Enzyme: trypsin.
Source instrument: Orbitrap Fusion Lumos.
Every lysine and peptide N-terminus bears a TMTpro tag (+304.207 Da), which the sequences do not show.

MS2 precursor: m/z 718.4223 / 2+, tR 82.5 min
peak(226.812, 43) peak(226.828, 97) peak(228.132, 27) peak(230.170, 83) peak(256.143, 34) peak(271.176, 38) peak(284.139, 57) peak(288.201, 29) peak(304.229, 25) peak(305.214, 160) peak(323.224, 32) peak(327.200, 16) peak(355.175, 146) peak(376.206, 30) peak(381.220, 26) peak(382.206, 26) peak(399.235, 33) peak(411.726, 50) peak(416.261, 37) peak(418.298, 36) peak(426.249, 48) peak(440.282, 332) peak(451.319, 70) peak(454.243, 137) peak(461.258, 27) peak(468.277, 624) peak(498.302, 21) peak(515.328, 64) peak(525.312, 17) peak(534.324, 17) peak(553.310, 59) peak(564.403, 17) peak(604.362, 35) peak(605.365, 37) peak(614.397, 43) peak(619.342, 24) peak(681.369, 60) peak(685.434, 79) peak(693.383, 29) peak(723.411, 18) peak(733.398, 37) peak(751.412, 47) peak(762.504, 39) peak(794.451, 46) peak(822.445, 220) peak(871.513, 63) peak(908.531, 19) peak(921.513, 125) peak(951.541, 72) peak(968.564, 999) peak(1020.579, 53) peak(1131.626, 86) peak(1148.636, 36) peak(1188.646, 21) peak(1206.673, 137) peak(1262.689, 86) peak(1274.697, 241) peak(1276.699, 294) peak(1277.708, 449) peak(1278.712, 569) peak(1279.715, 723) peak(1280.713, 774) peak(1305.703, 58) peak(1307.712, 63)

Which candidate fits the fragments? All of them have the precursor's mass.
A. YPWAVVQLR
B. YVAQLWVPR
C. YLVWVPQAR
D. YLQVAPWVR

Candidate A, YPWAVVQLR. The counts of b and y ions that match are 13 for A, 2 for B, 2 for C and 2 for D.

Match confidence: 99%
Annotation: y2 (288.201) | y3 (416.261) | y4 (515.328) | y5 (614.397) | y6 (685.434) | y7 (871.513) | y8 (968.564) | b1 (468.277) | b3 (751.412) | b4 (822.445) | b5 (921.513) | b6 (1020.579) | b7 (1148.636) | y2-17 (271.176) | y3-17 (399.235) | y4-17 (498.302) | y8-17 (951.541) | b3-18 (733.398) | a1 (440.282) | a3 (723.411) | a4 (794.451) | VVQ internal (327.200) | PWA internal (355.175) | PWAV internal (454.243) | PWAVV internal (553.310) | PWAVVQ internal (681.369) | whole tag (305.214)